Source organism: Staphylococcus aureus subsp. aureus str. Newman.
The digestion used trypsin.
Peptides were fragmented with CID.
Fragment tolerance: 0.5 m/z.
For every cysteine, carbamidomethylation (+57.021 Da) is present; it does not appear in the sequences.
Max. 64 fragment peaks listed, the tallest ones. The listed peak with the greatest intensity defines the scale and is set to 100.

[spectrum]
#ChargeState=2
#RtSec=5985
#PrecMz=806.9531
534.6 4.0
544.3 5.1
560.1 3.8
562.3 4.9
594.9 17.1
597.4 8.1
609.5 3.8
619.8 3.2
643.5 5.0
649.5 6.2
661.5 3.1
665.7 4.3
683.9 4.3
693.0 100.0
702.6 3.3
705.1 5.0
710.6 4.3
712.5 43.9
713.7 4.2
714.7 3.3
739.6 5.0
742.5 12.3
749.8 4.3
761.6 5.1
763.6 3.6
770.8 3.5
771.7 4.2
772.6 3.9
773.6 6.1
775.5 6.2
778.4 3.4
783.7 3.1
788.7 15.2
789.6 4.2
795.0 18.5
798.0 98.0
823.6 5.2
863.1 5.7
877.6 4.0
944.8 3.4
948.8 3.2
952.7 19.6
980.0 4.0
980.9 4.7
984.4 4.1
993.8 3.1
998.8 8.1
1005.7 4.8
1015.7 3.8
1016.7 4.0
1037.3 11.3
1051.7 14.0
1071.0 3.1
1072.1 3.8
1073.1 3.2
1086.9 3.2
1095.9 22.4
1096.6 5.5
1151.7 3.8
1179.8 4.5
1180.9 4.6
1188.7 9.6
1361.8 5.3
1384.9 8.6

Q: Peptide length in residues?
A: Residues: 14.

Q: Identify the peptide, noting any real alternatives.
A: EVPVHVELISYISK, 99%

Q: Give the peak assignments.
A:
- 597.4: y5
- 710.6: y6
- 823.6: y7
- 952.7: y8
- 1051.7: y9
- 1188.7: y10
- 594.9: y10²⁺
- 1384.9: y12
- 693.0: y12²⁺
- 742.5: y13²⁺
- 661.5: b6
- 1016.7: b9
- 643.5: b6-H2O
- 998.8: b9-H2O
- 1361.8: b12-H2O
- 798.0: precursor-H2O²⁺

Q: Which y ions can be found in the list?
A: y5, y6, y7, y8, y9, y10, y12 and y13.

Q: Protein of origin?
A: Uncharacterized protein (NWMN_0647, A0A0H3K6N5), residues 84 to 97.